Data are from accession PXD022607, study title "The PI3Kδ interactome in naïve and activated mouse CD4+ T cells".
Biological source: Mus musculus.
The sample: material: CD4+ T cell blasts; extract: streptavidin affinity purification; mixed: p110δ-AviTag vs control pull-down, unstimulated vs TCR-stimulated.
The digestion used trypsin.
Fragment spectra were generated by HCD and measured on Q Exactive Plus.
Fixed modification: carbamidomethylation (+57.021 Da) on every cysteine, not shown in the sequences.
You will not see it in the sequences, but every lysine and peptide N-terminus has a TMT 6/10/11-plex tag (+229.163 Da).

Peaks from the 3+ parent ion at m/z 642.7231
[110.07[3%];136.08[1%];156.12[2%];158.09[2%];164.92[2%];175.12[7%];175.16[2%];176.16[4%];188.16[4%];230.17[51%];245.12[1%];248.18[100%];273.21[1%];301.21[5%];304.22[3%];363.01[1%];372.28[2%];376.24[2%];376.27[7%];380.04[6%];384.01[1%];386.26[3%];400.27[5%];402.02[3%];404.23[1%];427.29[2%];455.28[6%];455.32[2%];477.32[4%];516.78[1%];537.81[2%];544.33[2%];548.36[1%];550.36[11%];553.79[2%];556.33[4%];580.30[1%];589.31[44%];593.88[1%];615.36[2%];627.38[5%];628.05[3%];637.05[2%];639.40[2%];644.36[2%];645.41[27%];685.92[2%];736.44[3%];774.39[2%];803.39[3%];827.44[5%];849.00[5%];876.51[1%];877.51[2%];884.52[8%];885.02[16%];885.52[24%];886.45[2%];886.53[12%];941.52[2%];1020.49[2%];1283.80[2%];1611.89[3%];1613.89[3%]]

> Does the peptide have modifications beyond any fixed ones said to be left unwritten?
None.

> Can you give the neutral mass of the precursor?
The m/z less the proton mass (1.00728), all multiplied by 3, is 1925.147 Da.

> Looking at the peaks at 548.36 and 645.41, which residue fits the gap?
The residue mass of proline (P) is 97.05, which matches the gap of 97.05.

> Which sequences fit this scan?
  PQTSPSPKPATK (0.99)

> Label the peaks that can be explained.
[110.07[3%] unknown;136.08[1%] unknown;156.12[2%] unknown;158.09[2%] unknown;164.92[2%] unknown;175.12[7%] unknown;175.16[2%] unknown;176.16[4%] unknown;188.16[4%] unknown;230.17[51%] cleaved tag;245.12[1%] unknown;248.18[100%] unknown;273.21[1%] unknown;301.21[5%] unknown;304.22[3%] unknown;363.01[1%] unknown;372.28[2%] unknown;376.24[2%] unknown;376.27[7%] y1;380.04[6%] unknown;384.01[1%] unknown;386.26[3%] unknown;400.27[5%] unknown;402.02[3%] unknown;404.23[1%] unknown;427.29[2%] a2;455.28[6%] b2;455.32[2%] unknown;477.32[4%] y2;516.78[1%] unknown;537.81[2%] unknown;544.33[2%] unknown;548.36[1%] y3;550.36[11%] y6²⁺;553.79[2%] unknown;556.33[4%] b3;580.30[1%] unknown;589.31[44%] unknown;593.88[1%] y7²⁺;615.36[2%] unknown;627.38[5%] unknown;628.05[3%] unknown;637.05[2%] unknown;639.40[2%] unknown;644.36[2%] unknown;645.41[27%] y4;685.92[2%] y9²⁺;736.44[3%] y10²⁺;774.39[2%] unknown;803.39[3%] unknown;827.44[5%] b6;849.00[5%] unknown;876.51[1%] unknown;877.51[2%] unknown;884.52[8%] unknown;885.02[16%] unknown;885.52[24%] unknown;886.45[2%] unknown;886.53[12%] unknown;941.52[2%] unknown;1020.49[2%] unknown;1283.80[2%] y8;1611.89[3%] unknown;1613.89[3%] unknown]